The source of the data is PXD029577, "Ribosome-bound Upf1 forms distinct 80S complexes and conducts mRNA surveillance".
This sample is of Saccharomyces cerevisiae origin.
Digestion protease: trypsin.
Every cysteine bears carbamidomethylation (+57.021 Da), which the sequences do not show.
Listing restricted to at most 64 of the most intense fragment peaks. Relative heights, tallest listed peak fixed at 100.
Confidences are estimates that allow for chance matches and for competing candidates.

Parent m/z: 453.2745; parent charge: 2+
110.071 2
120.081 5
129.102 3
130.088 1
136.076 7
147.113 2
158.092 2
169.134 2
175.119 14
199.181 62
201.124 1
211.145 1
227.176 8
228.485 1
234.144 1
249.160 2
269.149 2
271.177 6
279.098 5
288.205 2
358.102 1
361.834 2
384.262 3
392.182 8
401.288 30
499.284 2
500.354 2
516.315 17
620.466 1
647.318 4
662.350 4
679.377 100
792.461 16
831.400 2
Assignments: 679.377 = y5, 199.181 = a2, 401.288 = y3, 516.315 = y4, 792.461 = y6, 175.119 = y1, 392.182 = IYD internal, 227.176 = b2, 136.076 = Y immonium, 271.177 = y2-NH3, 279.098 = YD internal, 662.350 = y5-NH3, 384.262 = y3-NH3, 288.205 = y2, 499.284 = y4-NH3, 158.092 = y1-NH3
Hits:
- LIYDIIR (confidence 99%)
Modified residues: none; Elemental formula: C43H72N10O11; Backbone bonds with an ion: 6 of 6; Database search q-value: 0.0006; From protein: Suppressor of glycerol defect protein 1 (SGD1, Q06132); Location: 466-472; Order taken from the database: none